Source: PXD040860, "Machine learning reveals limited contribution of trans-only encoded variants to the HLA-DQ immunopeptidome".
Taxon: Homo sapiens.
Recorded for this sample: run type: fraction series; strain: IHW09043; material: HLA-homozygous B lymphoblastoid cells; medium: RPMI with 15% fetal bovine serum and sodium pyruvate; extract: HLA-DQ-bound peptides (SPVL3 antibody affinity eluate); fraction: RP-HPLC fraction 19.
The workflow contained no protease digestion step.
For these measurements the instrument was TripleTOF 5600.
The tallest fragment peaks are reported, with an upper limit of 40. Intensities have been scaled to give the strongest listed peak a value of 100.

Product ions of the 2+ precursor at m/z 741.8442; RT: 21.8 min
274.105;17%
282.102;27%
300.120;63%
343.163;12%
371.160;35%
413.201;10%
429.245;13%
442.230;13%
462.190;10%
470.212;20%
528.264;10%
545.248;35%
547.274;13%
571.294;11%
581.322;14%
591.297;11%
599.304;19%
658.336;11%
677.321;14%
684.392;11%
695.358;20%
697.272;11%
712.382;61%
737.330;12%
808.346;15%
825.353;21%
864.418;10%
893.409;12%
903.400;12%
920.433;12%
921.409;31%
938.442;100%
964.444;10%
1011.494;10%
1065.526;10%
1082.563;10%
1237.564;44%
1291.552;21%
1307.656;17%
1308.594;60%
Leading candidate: (-17.03)-QDPKMNGALPSDAVG
Estimated confidence: 90%
PTMs: cyclisation to pyroglutamate on the N-terminus
Formula: C62H99N17O23S
Explained intensity: 53%
Bonds covered: 4 of 14
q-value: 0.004
Source protein: Sodium-coupled neutral amino acid transporter 5 (SLC38A5, Q8WUX1)
Location: 4-18
Taxon: Homo sapiens
Neutral mass: 1481.674 Da
Order taken from the database: Q1-A8, P10-D12, V14-G15
Peak identities:
- 545.248: y6
- 658.336: y7
- 825.353: b8
- 938.442: b9
- 1237.564: b12
- 1308.594: b13
- 343.163: y4-H2O
- 571.294: y12-H2O^2+
- 677.321: y14-H2O^2+
- 920.433: b9-H2O
- 921.409: b9-NH3
- 1291.552: b13-NH3
- 274.105: internal SDA
- 300.120: internal PSD
- 413.201: internal LPSD